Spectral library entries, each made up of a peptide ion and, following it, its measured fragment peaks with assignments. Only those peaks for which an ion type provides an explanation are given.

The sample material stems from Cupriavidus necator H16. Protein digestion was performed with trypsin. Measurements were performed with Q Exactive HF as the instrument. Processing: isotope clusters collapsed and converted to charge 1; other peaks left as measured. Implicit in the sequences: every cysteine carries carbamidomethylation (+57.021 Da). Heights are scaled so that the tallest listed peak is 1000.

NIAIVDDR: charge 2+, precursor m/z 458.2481
112.088  30 <imm. R-NH3> / 157.133  134 <int. IA-CO> / 158.092  34 <y1-NH3+> /
175.119  419 <y1+> / 185.129  106 <int. IA> / 200.140  1000 <a2+> /
211.109  37 <b2-NH3+> / 228.134  257 <b2+> / 273.120  60 <y2-NH3+> /
290.146  362 <y2+> / 299.172  94 <b3+> / 388.146  34 <y3-NH3+> /
405.172  42 <y3+> / 487.215  27 <y4-NH3+> / 504.240  80 <y4+> /
617.327  137 <y5+> / 688.365  480 <y6+>
How sure: 99%

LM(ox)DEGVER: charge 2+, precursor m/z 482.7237
175.120  748 <y1+> / 197.129  407 <b2-CH4SO+> / 261.128  323 <b2+> /
304.161  246 <y2+> / 460.254  429 <y4+> / 589.294  645 <y5+> /
704.320  1000 <y6+>
How sure: 99%

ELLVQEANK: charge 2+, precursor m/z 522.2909
101.071  126 <imm. Q> / 102.055  113 <a1+> / 129.102  596 <y1-H2O+> /
130.087  140 <y1-NH3+> / 147.113  188 <y1+> / 185.165  292 <int. LV-CO> /
186.088  67 <int. AN> / 213.160  134 <int. LV> / 215.139  1000 <a2+> /
225.125  139 <b2-H2O+> / 228.134  151 <int. VQ> / 243.135  407 <b2+> /
258.108  68 <int. QE> / 261.157  241 <y2+> / 332.194  168 <y3+> /
338.208  102 <b3-H2O+> / 443.218  73 <y4-H2O+> / 461.232  105 <y4+> /
571.286  64 <y5-H2O+> / 572.269  197 <y5-NH3+> / 589.293  284 <y5+> /
688.366  230 <y6+> / 801.439  155 <y7+>
How sure: 99%